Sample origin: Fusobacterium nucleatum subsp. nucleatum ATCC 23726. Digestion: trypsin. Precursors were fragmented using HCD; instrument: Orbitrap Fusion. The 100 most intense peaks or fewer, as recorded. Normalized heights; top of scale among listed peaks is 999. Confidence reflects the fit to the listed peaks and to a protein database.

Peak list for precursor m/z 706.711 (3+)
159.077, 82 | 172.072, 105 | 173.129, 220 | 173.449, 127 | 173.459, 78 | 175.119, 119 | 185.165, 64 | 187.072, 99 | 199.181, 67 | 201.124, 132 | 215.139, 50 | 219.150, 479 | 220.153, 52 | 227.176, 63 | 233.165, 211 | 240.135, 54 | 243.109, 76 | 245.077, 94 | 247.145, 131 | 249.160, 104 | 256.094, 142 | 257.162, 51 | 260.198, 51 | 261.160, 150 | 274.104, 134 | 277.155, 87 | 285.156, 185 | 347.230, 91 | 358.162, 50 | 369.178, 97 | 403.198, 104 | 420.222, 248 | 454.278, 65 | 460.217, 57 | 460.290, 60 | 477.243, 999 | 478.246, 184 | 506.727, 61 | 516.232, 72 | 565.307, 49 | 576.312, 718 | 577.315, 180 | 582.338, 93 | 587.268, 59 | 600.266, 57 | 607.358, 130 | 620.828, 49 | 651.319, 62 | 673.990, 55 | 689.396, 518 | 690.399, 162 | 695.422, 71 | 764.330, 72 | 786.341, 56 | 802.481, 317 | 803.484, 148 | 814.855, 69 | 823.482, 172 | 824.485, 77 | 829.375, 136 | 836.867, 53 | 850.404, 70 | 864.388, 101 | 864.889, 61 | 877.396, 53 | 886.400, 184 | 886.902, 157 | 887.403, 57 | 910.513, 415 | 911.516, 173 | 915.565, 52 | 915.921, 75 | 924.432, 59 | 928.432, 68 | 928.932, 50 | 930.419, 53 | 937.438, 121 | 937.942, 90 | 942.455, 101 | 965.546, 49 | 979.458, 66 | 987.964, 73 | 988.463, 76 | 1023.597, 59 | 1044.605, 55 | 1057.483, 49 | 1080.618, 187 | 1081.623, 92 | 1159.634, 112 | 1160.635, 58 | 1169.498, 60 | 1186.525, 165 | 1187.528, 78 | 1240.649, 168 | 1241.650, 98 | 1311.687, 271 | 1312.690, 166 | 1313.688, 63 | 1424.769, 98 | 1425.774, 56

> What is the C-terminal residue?
Lysine, symbol K.

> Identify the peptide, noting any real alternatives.
FVGNLYIAC[+57.0215]GISGALQH[+57.0215]LK (prob. 0.90)

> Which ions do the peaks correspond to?
219.150 a2
220.153 a2 iso1
247.145 b2
260.198 y2
285.156 GNL internal
454.278 y3
565.307 y4-NH3
582.338 y4
620.828 y11^2+
695.422 y5
823.482 y7
824.485 y7 iso1
910.513 y8
911.516 y8 iso1
1023.597 y9
1080.618 y10
1081.623 y10 iso1
1240.649 y11
1241.650 y11 iso1
1311.687 y12
1312.690 y12 iso1
1313.688 y12 iso2
1424.769 y13
1425.774 y13 iso1

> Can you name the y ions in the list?
y2, y3, y4, y5, y7, y8, y9, y10, y11, y12 and y13.